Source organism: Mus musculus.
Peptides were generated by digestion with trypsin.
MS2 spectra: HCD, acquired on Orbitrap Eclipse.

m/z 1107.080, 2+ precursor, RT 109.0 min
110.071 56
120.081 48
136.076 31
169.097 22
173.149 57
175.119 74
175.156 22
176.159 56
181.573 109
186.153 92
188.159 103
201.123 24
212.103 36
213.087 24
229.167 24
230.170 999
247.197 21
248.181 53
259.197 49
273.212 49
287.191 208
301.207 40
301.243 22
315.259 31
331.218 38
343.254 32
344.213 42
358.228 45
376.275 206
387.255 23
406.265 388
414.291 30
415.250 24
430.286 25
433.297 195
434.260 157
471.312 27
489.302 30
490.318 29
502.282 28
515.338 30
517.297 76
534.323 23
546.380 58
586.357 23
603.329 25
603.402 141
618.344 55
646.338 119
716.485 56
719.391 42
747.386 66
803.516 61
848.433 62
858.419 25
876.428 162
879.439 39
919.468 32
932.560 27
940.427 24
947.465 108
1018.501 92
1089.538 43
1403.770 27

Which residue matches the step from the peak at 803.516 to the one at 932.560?
Observed difference: 129.044. Matching residue: glutamate (E). Residue mass: 129.043.

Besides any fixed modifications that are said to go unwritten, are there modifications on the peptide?
Yes, as follows: a TMT 6/10/11-plex tag on the N-terminus, oxidation on M3 and a TMT 6/10/11-plex tag on K17.

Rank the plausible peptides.
1. [TMT6plex]-GFM[Oxidation]ETEAAAQESLGLGK[TMT6plex] (confidence 0.99)

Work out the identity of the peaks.
imm. F: 120.081
cleaved tag: 230.170
a1: 259.197
b1: 287.191
y1: 376.275
a2: 406.265
y2: 433.297
b2: 434.260
b3-CH4SO: 517.297
y3: 546.380
y4: 603.402
b4-CH4SO: 646.338
y5: 716.485
b5-CH4SO: 747.386
y6: 803.516
b6-CH4SO: 876.428
y7: 932.560
b6: 940.427
b7-CH4SO: 947.465
b8-CH4SO: 1018.501
b9-CH4SO: 1089.538

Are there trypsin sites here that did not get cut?
No missed cleavages.